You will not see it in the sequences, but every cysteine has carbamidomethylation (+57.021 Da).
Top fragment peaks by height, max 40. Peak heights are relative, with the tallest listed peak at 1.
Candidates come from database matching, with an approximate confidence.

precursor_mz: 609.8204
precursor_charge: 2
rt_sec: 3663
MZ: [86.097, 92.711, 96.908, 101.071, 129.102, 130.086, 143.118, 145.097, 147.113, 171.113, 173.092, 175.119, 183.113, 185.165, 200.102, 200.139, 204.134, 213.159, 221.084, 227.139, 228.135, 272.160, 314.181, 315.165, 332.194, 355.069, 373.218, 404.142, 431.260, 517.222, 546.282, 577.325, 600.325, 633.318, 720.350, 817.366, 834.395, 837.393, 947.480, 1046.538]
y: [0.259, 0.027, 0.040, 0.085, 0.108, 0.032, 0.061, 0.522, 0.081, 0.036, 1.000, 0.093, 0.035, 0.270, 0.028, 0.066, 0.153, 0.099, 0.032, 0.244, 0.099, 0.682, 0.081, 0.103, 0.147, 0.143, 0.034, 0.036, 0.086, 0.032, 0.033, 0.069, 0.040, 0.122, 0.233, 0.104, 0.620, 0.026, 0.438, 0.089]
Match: TAVINSSDVQGK (0.99)
Elemental formula: C50H87N15O20
Theoretical neutral mass: 1217.6252 Da
Mass error: +0.9 ppm
Backbone bonds with an ion: 10 of 11
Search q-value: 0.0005
Source protein: Allophycocyanin beta subunit apoprotein (Osc7112_3248, K9VI63)
Measured neutral mass: 1217.626 Da
Termini: one end was not made by the enzyme
Order not shown by the fragments: T1-A2
Peak identities: y(1) (147.113) | y(2) (204.134) | y(3) (332.194) | y(4) (431.260) | y(5) (546.282) | y(6) (633.318) | y(7) (720.350) | y(8) (834.395) | y(9) (947.480) | y(10) (1046.538) | b(2) (173.092) | b(3) (272.160) | y(1)-H2O (129.102) | y(1)-NH3 (130.086) | y(3)-H2O (314.181) | y(3)-NH3 (315.165) | y(8)-NH3 (817.366) | a(2) (145.097) | AV-CO internal (143.118) | AV internal (171.113) | VI-CO internal (185.165) | IN-CO internal (200.139) | VI internal (213.159) | IN internal (228.135) | NSSD internal (404.142) | immonium L/I (86.097) | immonium Q (101.071)

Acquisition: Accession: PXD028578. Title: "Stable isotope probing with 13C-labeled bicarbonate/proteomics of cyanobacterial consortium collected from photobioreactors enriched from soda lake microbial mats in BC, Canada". The biological source of the sample is Phormidium sp. OSCR. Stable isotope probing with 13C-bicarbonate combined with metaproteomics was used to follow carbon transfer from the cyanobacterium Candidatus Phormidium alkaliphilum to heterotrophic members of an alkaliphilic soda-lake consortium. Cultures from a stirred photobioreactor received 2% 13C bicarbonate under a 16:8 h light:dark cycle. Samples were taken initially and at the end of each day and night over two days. Sample conditions: material: cell pellet; treatment: 13C-bicarbonate (2% 13C); setting: stirred photobioreactor, 16:8 h light:dark. The proteins underwent trypsin digestion. Measured on Q Exactive (HCD).